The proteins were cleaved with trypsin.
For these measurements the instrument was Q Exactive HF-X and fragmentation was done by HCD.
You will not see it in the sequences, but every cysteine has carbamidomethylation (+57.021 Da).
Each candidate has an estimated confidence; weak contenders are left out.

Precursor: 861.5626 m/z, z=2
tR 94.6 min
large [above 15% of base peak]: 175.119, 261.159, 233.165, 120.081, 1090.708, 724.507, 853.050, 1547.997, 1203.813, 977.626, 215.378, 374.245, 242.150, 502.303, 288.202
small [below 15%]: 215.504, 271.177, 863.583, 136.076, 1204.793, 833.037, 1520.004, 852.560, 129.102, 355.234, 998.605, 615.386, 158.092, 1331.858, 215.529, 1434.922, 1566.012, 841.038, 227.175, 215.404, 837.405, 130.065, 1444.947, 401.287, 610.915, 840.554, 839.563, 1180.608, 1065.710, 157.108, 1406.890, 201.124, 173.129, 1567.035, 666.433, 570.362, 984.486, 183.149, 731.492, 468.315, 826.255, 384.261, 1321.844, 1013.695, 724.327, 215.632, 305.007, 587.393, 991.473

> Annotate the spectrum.
175.119 is y1 | 288.202 is y2 | 401.287 is y3 | 724.507 is y6 | 610.915 is y10++ | 731.492 is y12++ | 261.159 is b2 | 374.245 is b3 | 502.303 is b4 | 615.386 is b5 | 998.605 is b8 | 1321.844 is b11 | 1434.922 is b12 | 1547.997 is b13 | 157.108 is y1-H2O | 158.092 is y1-NH3 | 271.177 is y2-NH3 | 384.261 is y3-NH3 | 863.583 is y7-NH3 | 977.626 is y8-NH3 | 1090.708 is y9-NH3 | 1331.858 is y11-NH3 | 666.433 is y11-NH3++ | 1444.947 is y12-NH3 | 233.165 is a2 | 587.393 is a5 | 1520.004 is a13 | 852.560 is precursor-H2O++ | 853.050 is precursor-NH3++ | 227.175 is internal LL | 242.150 is internal LQ | 355.234 is internal LLQ | 468.315 is internal LLQL | 120.081 is imm F

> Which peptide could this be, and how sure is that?
#1 FLLQLINRPLLILR (99%)

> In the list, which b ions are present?
b2, b3, b4, b5, b8, b11, b12 and b13.

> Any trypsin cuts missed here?
Missed sites: 0.

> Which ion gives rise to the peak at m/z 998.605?
mz=998.605; ion=b8; description=the first 8 residues (FLLQLINR), charge 1+